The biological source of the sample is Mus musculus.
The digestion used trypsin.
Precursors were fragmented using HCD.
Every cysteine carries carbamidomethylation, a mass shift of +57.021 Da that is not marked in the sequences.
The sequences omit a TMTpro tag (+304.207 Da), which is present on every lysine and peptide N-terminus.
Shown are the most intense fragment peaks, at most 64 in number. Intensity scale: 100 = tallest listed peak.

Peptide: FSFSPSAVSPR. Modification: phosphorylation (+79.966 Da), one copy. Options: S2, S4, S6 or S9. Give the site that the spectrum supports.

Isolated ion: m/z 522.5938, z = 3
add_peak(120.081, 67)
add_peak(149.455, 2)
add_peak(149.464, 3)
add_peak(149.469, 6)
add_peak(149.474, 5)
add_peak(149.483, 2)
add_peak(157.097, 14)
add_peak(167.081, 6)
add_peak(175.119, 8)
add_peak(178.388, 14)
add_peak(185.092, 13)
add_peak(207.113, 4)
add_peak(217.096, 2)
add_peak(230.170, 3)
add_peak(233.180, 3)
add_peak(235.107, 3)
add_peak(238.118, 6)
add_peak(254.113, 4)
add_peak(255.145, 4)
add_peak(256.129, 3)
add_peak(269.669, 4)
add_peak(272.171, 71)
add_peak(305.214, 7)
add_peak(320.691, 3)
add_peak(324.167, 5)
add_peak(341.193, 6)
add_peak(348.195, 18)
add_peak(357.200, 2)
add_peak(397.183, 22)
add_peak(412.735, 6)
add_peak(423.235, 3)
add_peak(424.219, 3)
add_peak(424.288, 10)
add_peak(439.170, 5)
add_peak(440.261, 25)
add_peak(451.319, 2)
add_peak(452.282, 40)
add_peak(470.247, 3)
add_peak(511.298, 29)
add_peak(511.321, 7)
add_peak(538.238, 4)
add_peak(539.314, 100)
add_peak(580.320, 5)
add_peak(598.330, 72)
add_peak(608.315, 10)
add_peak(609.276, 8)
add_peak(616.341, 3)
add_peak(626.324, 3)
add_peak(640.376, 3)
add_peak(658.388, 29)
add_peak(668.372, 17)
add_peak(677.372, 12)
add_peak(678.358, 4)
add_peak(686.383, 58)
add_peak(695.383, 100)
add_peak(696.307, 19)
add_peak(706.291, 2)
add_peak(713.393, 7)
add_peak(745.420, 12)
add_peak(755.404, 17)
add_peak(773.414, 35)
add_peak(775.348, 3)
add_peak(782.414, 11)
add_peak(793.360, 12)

Result: site S9, FSFSPSAVS(+79.97)PR. The assignment to S9 agrees with y3 at 439.170, y4 at 538.238 and y5 at 609.276, while the assignment to S6 does not. Supporting ion data: y7(2+) at 397.183, y6 at 696.307 and b4 at 773.414. Fit: S9, not S4. Judged by b2 at 539.314, b3 at 686.383 and b4 at 773.414, the fit is to S9 and not to S2.

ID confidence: 0.99
Marked peaks: 120.081 immonium F | 157.097 internal-SP-28 | 167.081 internal-SP-18 | 175.119 y1 | 185.092 internal-SP | 207.113 internal-SF-28 | 217.096 internal-SF-18 | 235.107 internal-SF | 238.118 internal-PSA-18 | 255.145 y2-17 | 256.129 internal-PSA | 272.171 y2 | 305.214 tag ion | 341.193 y3-98 | 348.195 y7-98(2+) | 397.183 y7(2+) | 424.288 a1 | 439.170 y3 | 440.261 y4-98 | 452.282 b1 | 511.298 y5-98 | 511.321 a2 | 538.238 y4 | 539.314 b2 | 598.330 y6-98 | 609.276 y5 | 658.388 a3 | 668.372 b3-18 | 686.383 b3 | 695.383 y7-98 | 696.307 y6 | 745.420 a4 | 755.404 b4-18 | 773.414 b4 | 775.348 y7-18 | 782.414 y8-98 | 793.360 y7